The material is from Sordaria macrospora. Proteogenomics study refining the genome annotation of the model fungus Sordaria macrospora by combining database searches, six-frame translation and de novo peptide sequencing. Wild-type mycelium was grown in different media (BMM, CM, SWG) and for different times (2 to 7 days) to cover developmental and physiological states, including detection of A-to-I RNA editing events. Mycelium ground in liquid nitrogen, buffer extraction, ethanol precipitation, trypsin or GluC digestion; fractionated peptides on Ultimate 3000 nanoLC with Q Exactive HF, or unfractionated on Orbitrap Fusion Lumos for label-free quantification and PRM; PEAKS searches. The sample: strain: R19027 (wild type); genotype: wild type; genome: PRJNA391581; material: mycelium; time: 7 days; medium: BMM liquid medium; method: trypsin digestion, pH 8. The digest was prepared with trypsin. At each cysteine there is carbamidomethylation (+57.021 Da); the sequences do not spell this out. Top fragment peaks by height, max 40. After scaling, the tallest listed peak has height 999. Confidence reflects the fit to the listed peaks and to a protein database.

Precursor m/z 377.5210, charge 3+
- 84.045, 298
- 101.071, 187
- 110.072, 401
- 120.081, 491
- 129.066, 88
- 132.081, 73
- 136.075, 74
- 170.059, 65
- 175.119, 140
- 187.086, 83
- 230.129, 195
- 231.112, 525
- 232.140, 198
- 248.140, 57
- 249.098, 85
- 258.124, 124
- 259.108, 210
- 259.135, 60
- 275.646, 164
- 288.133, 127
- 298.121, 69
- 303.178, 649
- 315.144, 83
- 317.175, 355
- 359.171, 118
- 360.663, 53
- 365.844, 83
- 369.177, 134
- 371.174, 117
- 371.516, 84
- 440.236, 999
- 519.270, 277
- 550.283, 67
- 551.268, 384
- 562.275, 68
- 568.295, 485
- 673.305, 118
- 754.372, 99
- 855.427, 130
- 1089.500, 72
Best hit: QFTWQHAGR
Posterior probability: 99%
Modifications: none | Elemental formula: C51H71N17O13 | Precursor error: -0.5 ppm | Bond coverage: 7 of 8 | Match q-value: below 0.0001 | Source protein: Mitochondrial outer membrane protein OM14 C-terminal domain-containing protein (SMACR_05635, A0A8S8ZIN9) | Protein positions: 151-159 | Organism: Sordaria macrospora | Stretches of unproven order: Q1-F2
What each peak is: y(1) = 175.12 | y(2) = 232.14 | y(3) = 303.18 | y(4) = 440.24 | y(5) = 568.30 | y(6) = 754.37 | y(7) = 855.43 | y(5)-17 = 551.27 | y(6)-17^2+ = 369.18 | b(2)-18 = 258.12 | b(2)-17 = 259.11 | b(3)-18 = 359.17 | b(5)-18 = 673.31 | a(1) = 101.07 | a(2) = 248.14 | parent-18^3+ = 371.52 | internal-AG = 129.07 | internal-TW = 288.13 | internal-WQ = 315.14 | immonium Q-17 = 84.05 | immonium H = 110.07 | immonium F = 120.08